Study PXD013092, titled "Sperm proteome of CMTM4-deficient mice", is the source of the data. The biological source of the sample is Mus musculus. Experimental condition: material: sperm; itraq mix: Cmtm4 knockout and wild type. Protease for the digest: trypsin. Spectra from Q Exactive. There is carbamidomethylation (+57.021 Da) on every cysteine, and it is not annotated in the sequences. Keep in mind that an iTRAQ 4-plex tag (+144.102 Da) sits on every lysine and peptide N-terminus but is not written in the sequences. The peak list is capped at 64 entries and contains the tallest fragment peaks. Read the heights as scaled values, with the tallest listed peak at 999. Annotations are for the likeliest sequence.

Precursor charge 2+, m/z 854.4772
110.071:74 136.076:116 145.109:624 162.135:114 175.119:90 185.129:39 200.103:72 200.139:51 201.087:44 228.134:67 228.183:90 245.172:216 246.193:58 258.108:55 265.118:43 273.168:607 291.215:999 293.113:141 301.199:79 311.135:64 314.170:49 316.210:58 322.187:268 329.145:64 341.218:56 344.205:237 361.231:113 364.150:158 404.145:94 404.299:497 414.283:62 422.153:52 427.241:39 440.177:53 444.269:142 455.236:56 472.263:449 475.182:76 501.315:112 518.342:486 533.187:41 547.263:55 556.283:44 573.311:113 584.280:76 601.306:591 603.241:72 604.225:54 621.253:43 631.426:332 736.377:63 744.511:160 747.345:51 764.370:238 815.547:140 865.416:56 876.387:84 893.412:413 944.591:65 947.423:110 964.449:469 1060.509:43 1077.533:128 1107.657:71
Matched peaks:
291.215  y1
404.299  y2
518.342  y3
631.426  y4
744.511  y5
815.547  y6
944.591  y7
1107.657  y8
273.168  b1
344.205  b2
472.263  b3
601.306  b4
764.370  b5
893.412  b6
964.449  b7
1077.533  b8
501.315  y3-NH3
455.236  b3-NH3
584.280  b4-NH3
747.345  b5-NH3
876.387  b6-NH3
947.423  b7-NH3
1060.509  b8-NH3
245.172  a1
316.210  a2
444.269  a3
573.311  a4
736.377  a5
865.416  a6
185.129  AL internal
200.103  AQ internal
200.139  LN-CO internal
201.087  EA internal
228.134  LN internal
258.108  QE internal
265.118  EY-CO internal
293.113  EY internal
311.135  AQE-H2O internal
314.170  EAL internal
329.145  AQE internal
341.218  LLN internal
364.150  YEA internal
404.145  EYE-H2O internal
422.153  EYE internal
136.076  immonium Y
145.109  intact tag
Proposed peptides: {"QAQEYEALLNIK": "high, 99%"}
Molecular formula: C71[13C]6H126N18[15N]2O23; Theoretical neutral mass: 1706.9447 Da; Precursor mass error: -2.8 ppm; Bonds covered: 11 of 11; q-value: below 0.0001; Taxon: Mus musculus; Neutral mass: 1706.940 Da